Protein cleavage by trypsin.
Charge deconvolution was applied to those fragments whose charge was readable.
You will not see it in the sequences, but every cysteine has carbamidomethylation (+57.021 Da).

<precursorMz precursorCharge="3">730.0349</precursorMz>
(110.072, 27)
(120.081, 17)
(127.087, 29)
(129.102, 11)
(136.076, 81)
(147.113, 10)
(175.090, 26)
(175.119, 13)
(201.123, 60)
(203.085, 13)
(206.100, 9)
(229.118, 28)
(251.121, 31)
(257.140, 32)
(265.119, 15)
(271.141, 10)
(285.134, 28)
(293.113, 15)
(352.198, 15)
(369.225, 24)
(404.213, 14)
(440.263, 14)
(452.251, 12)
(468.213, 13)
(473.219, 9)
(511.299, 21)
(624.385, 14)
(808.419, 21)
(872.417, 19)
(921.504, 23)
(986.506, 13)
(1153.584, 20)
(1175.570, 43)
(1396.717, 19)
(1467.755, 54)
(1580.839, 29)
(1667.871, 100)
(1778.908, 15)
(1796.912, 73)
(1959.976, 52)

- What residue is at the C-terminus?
  Arginine, i.e. R.

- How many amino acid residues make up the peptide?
  20 amino acid residues.

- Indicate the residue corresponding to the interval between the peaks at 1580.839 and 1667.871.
  Delta = 87.032; match: serine (S) (residue mass 87.032).

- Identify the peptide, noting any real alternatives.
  {"DLYESLASRPSESELAAPPR": 0.99}

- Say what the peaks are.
  136.076 [Y immonium], 175.119 [y1], 201.123 [a2], 229.118 [b2], 265.119 [YE-CO internal], 293.113 [YE internal], 352.198 [y3-NH3], 369.225 [y3], 440.263 [y4], 511.299 [y5], 624.385 [y6], 1153.584 [y11], 1396.717 [y13], 1467.755 [y14], 1580.839 [y15], 1667.871 [y16], 1778.908 [y17-H2O], 1796.912 [y17], 1959.976 [y18]